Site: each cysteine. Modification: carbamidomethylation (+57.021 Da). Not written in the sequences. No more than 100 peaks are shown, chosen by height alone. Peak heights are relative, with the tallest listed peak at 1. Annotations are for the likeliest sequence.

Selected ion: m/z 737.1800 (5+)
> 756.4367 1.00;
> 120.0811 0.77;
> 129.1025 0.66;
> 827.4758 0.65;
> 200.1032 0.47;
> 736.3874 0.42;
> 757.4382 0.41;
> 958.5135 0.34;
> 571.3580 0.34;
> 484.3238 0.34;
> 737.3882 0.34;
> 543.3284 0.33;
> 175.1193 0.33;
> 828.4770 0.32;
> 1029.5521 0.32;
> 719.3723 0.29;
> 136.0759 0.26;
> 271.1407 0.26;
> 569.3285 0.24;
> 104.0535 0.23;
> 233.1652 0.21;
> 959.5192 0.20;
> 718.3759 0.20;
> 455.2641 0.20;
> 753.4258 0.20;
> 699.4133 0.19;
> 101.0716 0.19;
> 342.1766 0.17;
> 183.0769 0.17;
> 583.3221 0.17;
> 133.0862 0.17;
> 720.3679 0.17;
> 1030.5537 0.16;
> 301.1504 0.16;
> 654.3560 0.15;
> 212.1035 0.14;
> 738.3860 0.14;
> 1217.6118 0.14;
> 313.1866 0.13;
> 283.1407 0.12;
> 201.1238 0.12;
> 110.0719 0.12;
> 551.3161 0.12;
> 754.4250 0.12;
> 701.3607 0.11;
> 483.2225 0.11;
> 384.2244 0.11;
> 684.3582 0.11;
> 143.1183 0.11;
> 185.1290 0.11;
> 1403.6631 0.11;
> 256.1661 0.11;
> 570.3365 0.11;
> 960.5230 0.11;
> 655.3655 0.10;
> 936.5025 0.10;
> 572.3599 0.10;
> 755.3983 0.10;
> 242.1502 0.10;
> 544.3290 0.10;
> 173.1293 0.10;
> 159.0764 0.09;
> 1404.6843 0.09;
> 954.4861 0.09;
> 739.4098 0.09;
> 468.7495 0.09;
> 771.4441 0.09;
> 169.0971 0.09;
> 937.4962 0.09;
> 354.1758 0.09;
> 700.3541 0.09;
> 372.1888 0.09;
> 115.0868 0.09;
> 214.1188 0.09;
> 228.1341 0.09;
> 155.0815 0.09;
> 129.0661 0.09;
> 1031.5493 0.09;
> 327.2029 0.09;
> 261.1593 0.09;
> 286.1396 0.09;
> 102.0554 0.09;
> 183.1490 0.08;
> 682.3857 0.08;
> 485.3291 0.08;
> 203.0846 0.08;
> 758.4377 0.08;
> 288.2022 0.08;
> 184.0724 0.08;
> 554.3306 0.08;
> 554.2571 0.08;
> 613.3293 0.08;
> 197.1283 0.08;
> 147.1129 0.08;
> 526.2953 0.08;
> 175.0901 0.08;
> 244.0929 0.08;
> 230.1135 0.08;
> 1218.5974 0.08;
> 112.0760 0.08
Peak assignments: 175.1193 -> y1, 288.2022 -> y2, 484.3238 -> y4, 571.3580 -> y5, 699.4133 -> y6, 756.4367 -> y7, 827.4758 -> y8, 958.5135 -> y9, 1029.5521 -> y10, 1217.6118 -> y12, 1403.6631 -> y14, 200.1032 -> b2, 271.1407 -> b3, 342.1766 -> b4, 455.2641 -> b5, 583.3221 -> b6, 654.3560 -> b7, 753.4258 -> b8, 554.3306 -> y5-NH3, 682.3857 -> y6-NH3, 739.4098 -> y7-NH3, 183.0769 -> b2-NH3, 936.5025 -> b10-H2O, 129.0661 -> AG internal, 159.0764 -> AS internal, 175.0901 -> MA-CO internal, 185.1290 -> AL internal, 197.1283 -> PV internal, 203.0846 -> MA internal, 212.1035 -> AAS-H2O internal, 214.1188 -> VN internal, 228.1341 -> VQ internal, 230.1135 -> AAS internal, 242.1502 -> LQ internal, 244.0929 -> DAG internal, 256.1661 -> AAL internal, 283.1407 -> VNS-H2O internal, 286.1396 -> GN(deam)L internal, 301.1504 -> VNS internal, 313.1866 -> ALQ internal, 327.2029 -> ALAA internal, 372.1888 -> AVNS internal, 384.2244 -> QAAL internal, 101.0716 -> immonium Q, 104.0535 -> immonium M, 485.3291 -> y4 M+1, 572.3599 -> y5 M+1, 655.3655 -> b7 M+1, 754.4250 -> b8 M+1, 757.4382 -> y7 M+1, 758.4377 -> y7 M+2, 828.4770 -> y8 M+1, 959.5192 -> y9 M+1, 960.5230 -> y9 M+2, 1030.5537 -> y10 M+1, 1031.5493 -> y10 M+2
Best candidate: AQAALQAVNSVQSGN(deam)LALAASAAAVDAGMAMAGQSPVLR
Assignment confidence: possible, 55%
Alternative assignments: AQAALQAVNSVQ(deam)SGNLALAASAAAVDAGMAMAGQSPVLR (unlikely, 35%)
The doubt is over which residue is modified.
Source protein: Polypyrimidine tract-binding protein 1 (PTBP1, P26599) | Neutral mass: 3680.864 Da

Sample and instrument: The sample comes from Homo sapiens. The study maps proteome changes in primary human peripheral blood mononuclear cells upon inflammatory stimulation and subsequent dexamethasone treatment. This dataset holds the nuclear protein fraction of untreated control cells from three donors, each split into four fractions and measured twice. Sample details: material: peripheral blood mononuclear cells; treatment: untreated control; extract: nuclear proteins; method: Q Exactive LC-MS/MS. Digestion enzyme: trypsin. Fragmentation method: HCD.